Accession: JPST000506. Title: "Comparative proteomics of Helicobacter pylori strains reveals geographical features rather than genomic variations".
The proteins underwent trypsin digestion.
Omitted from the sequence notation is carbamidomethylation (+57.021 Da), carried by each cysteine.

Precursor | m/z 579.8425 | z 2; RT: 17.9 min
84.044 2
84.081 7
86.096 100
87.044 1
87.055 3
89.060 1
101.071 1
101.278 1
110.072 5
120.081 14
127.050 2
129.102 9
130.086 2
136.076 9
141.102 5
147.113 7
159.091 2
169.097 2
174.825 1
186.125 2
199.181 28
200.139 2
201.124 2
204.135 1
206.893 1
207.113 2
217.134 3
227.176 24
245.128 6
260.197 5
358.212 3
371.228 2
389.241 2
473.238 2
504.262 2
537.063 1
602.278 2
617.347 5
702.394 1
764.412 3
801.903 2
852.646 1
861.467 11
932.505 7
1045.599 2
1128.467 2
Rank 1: ILAPFIDEIK, secure
Mods: none; Cleavages seen: 9 of 9; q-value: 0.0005; Precursor neutral mass: 1157.670 Da
Matched peaks: 86.096 immonium L/I, 199.181 a(2), 227.176 b(2), 120.081 immonium F, 861.467 y(7), 129.102 y(1)-H2O, 84.081 immonium K-NH3, 147.113 y(1), 932.505 y(8), 245.128 internal PF, 260.197 y(2), 141.102 internal AP-CO, 617.347 y(5), 217.134 internal PF-CO, 358.212 internal PFI, 764.412 y(6), 473.238 internal PFID, 602.278 internal PFIDE, 130.086 y(1)-NH3, 84.044 immonium E-H2O, 169.097 internal AP, 1045.599 y(9), 504.262 y(4), 389.241 y(3), 371.228 y(3)-H2O